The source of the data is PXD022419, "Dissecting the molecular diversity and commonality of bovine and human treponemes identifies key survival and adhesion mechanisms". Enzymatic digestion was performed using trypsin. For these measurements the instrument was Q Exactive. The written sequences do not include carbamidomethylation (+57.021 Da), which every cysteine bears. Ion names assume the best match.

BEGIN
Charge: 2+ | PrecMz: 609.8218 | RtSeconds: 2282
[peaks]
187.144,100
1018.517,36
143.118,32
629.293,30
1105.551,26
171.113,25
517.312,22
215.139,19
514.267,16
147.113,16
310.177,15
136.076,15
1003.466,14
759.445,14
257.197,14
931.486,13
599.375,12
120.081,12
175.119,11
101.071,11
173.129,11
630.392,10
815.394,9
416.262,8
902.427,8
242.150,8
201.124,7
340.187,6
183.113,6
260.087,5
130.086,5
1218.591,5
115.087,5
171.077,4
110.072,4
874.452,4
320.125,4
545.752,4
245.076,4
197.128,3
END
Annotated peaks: 173.129 a(2) | 175.119 y(1) | 183.113 b(2)-H2O | 201.124 b(2) | 242.150 internal-GAL | 260.087 internal-SGD | 416.262 y(4) | 517.312 y(5) | 630.392 y(6) | 759.445 y(7) | 931.486 y(9) | 1018.517 y(10) | 1105.551 y(11)
Peptide matches:
  LSSGDELTGALR (very strong)
Mods: none
Mass error: +3.2 ppm
Matched intensity: 31%
Protein match: DNA gyrase subunit A (gyrA, S6A2K5)
Location: 697-708
Observed mass: 1217.629 Da
Residues whose order the peaks leave open: G4-D5, G9-L11